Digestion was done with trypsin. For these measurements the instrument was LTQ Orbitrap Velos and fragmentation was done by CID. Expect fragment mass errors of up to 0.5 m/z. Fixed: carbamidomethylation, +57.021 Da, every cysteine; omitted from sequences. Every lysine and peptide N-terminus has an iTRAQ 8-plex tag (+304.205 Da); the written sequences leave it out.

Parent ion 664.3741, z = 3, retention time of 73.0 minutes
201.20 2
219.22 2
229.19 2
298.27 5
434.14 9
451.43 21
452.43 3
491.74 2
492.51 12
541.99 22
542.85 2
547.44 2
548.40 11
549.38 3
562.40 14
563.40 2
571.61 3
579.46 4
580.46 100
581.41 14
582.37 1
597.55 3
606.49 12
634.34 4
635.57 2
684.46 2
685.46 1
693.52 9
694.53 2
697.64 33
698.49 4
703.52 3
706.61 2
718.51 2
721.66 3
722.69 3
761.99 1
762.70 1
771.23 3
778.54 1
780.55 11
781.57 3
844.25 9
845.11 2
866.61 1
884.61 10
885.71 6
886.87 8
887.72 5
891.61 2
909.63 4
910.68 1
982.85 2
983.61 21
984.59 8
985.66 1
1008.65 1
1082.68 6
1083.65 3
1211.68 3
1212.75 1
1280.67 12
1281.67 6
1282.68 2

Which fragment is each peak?
- y2, 580.46
- b10-H2O²⁺, 697.64
- b7²⁺, 541.99
- b6, 983.61
- y1, 451.43
- y2-H2O, 562.40
- y2+i, 581.41
- b6²⁺, 492.51
- a3 or b8²⁺, 606.49
- b9-H2O, 1280.67
- y4, 780.55
- b5, 884.61
- y3, 693.52
- b6+i, 984.59
- b7, 1082.68
- b9-H2O+i, 1281.67
- b5+i, 885.71
- y5, 909.63
- b3, 634.34
- y4+i, 781.57
- b8-H2O²⁺, 597.55
- b7+i, 1083.65
- b8, 1211.68
- b4-H2O, 703.52
- y1+i, 452.43
- b10²⁺, 706.61
- y3+i, 694.53
- y5+i, 910.68
- b8+i, 1212.75
- y6, 1008.65

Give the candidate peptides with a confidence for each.
1. ESLSYVVESIEK [firm]

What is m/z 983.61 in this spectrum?
mz=983.61; ion=b6; description=the first 6 residues (ESLSYV), charge 1+

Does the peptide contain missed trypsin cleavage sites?
No.

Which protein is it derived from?
Rho GTPase-activating protein 35 (Arhgap35, P81128, Rattus norvegicus), residues 669 to 680 (other genes whose proteins hold it: 1).